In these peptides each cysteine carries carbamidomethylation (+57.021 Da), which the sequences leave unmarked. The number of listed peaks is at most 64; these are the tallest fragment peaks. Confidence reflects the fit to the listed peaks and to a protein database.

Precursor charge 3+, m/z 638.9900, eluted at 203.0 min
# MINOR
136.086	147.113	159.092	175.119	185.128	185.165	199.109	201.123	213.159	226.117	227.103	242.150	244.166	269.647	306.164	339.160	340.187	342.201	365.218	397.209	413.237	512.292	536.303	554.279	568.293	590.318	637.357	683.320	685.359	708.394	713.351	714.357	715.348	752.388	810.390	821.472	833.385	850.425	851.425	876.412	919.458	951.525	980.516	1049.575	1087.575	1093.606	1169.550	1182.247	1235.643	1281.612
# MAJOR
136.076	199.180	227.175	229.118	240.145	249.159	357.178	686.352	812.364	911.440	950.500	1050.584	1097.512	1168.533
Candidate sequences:
- YLQDLLAWVEENQHR picked at isotope +1	highly likely, 90%
PTMs: none
Formula: C86H128N24O26
Theoretical neutral mass: 1912.9432 Da
Bond coverage: 6 of 14
Protein match: Plectin (PLEC, Q15149)
Protein positions: 661-675
Precursor neutral mass: 1913.948 Da (M+1 peak)
Matched peaks: y1 175.12, y4 554.28, y5 683.32, y6 812.36, y7 911.44, y8 1097.51, y13-H2O^2 810.39, a2 249.16, int. DLL 342.20, int. LQD 357.18, int. DLLA 413.24, imm. Y 136.08, imm. W 159.09

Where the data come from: Sample organism: Homo sapiens. Cleavage enzyme: trypsin. Method used for fragmentation: HCD.